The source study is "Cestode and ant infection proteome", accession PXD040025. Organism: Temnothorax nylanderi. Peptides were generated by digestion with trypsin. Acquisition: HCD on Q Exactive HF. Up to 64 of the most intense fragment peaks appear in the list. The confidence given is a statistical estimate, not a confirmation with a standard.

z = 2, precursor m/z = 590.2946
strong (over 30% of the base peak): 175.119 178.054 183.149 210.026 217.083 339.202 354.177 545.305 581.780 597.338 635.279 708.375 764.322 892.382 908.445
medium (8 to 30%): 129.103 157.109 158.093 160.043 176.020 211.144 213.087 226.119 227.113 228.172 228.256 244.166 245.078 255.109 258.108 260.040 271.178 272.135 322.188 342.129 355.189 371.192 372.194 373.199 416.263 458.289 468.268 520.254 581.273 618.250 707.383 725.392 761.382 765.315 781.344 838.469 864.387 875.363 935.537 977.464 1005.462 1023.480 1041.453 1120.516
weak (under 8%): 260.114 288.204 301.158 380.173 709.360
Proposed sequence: RDFSEEQLR - 0.99
Elemental formula: C49H78N16O18
Calculated monoisotopic mass: 1178.5680 Da
Mass error: +5.6 ppm
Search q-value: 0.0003
Measured neutral mass: 1178.575 Da
Residues the ladder does not order: S4-E5
Fragment annotation:
- 157.109: y1-H2O+
- 158.093: y1-NH3+
- 175.119: y1+
- 217.083: SE internal
- 255.109: b2-NH3+
- 258.108: EQ internal
- 271.178: y2-NH3+
- 272.135: b2+
- 288.204: y2+
- 371.192: EQL internal
- 372.194: y6-H2O++
- 416.263: y3+
- 545.305: y4+
- 581.780: p-NH3++
- 618.250: b5-NH3+
- 635.279: b5+
- 761.382: y6+
- 764.322: b6+
- 864.387: a7+
- 875.363: b7-NH3+
- 892.382: b7+
- 908.445: y7+
- 977.464: a8+
- 1005.462: b8+
- 1023.480: y8+